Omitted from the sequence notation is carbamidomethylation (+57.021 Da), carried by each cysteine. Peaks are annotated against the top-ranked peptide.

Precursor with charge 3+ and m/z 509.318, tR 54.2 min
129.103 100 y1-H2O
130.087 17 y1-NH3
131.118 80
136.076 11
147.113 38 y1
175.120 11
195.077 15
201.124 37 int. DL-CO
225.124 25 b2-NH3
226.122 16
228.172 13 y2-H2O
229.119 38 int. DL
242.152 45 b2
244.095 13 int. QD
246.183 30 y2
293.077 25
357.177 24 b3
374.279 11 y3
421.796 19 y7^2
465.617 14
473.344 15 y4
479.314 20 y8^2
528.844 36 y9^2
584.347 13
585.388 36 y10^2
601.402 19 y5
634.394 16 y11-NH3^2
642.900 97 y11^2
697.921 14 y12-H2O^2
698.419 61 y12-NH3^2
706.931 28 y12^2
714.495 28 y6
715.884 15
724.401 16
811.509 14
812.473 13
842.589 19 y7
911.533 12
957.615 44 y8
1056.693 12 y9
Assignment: LQDLVDKLQVKVK
Reliability: very strong
Share of listed intensity explained: 77% | Bonds covered: 12 of 12 | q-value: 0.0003 | Measured neutral mass: 1524.932 Da | Residues the ladder does not order: none

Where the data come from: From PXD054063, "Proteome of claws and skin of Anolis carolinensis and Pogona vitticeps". Organisms in this study: Anolis carolinensis and Pogona vitticeps. Tissue lysed in urea/thiourea/CHAPSO/DTT at 70 °C, homogenized, reduced, alkylated, SP3 bead cleanup, trypsin/LysC digestion, SPE; nano-LC Ultimate 3000 with Orbitrap Exploris 480 and FAIMS. Sample conditions: material: back skin. The proteins underwent trypsin digestion. The fragmentation method was HCD, and the measurements were made on Orbitrap Exploris 480.